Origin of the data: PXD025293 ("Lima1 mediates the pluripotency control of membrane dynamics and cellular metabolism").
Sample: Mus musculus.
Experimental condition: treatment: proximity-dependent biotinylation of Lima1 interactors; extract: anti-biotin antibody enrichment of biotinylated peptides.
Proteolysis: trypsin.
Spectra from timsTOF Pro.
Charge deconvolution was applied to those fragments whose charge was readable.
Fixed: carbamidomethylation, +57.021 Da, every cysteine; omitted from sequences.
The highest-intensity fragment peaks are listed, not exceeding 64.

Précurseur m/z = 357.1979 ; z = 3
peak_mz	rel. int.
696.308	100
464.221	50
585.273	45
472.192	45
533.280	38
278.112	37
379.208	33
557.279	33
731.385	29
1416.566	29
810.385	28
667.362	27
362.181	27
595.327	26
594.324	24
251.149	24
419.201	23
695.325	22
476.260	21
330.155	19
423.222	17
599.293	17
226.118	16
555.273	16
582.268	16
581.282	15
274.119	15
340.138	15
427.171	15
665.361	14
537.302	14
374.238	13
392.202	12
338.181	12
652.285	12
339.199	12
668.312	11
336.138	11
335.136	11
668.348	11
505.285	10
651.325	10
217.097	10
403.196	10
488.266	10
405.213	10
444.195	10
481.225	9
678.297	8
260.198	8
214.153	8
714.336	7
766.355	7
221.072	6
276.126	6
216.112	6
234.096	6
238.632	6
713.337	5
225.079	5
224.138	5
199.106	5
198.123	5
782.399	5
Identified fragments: 198.123: a2 | 226.118: b2 | 238.632: b4^2+ | 260.198: y2 | 339.199: b3 | 374.238: y3 | 476.260: b4 | 505.285: a5 | 533.280: b5 | 537.302: y4 | 594.324: y5 | 731.385: y6 | 810.385: b7
Possible peptides:
1) PQIHGYNIK (99%)
PTMs: none
Calculated monoisotopic mass: 1068.5716 Da
Matched intensity: 20%
Cleavages seen: 6 of 8
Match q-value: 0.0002
From protein: Elongator complex protein 2 (Elp2, Q91WG4)
Location: 436-444
Order not fixed by the main ion series: P1-Q2, I8-K9